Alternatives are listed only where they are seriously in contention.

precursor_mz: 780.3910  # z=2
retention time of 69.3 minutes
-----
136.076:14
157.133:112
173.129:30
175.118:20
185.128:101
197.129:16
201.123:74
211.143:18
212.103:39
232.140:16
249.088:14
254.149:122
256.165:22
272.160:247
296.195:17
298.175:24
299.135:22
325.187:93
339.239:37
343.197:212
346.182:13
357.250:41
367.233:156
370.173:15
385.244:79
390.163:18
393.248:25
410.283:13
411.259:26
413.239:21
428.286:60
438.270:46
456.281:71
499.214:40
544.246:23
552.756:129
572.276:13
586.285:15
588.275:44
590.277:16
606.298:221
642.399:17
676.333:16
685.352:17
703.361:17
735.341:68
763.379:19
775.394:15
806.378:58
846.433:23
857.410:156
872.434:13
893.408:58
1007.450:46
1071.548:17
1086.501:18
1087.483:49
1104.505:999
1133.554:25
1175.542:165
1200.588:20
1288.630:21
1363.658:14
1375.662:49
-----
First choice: AISLAPNSAEPYNGR
Reliability: firm
Also possible: none found
Modified residues: none
Chemical formula: C67H106N20O23
Precursor error: -4.2 ppm
Matched intensity: 78%
Backbone bonds with an ion: 12 of 14
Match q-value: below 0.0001
Measured neutral mass: 1558.767 Da
Matched peaks: 175.118 (y1), 232.140 (y2), 346.182 (y3), 606.298 (y5), 735.341 (y6), 806.378 (y7), 893.408 (y8), 1007.450 (y9), 1104.505 (y10), 552.756 (y10²⁺), 1175.542 (y11), 588.275 (y11²⁺), 1288.630 (y12), 1375.662 (y13), 185.128 (b2), 272.160 (b3), 385.244 (b4), 456.281 (b5), 1086.501 (y10-H2O), 1087.483 (y10-NH3), 544.246 (y10-NH3²⁺), 254.149 (b3-H2O), 367.233 (b4-H2O), 438.270 (b5-H2O), 157.133 (a2), 357.250 (a4), 428.286 (a5), 173.129 (int IS-CO), 201.123 (int IS), 212.103 (int PN), 299.135 (int PNS), 370.173 (int APNS), 390.163 (int EPY), 499.214 (int PNSAE), 136.076 (imm(Y))
Likely also present: VPYETIPGTPQSRD (2+), giving 197.129 (b2), 590.277 (b5), 703.361 (b6), 857.410 (y8), 1071.548 (y10), 1200.588 (y11)

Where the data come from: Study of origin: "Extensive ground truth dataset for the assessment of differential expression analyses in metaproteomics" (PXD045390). The digestion used trypsin. Acquisition details: instrument Orbitrap Exploris 480, fragmentation HCD.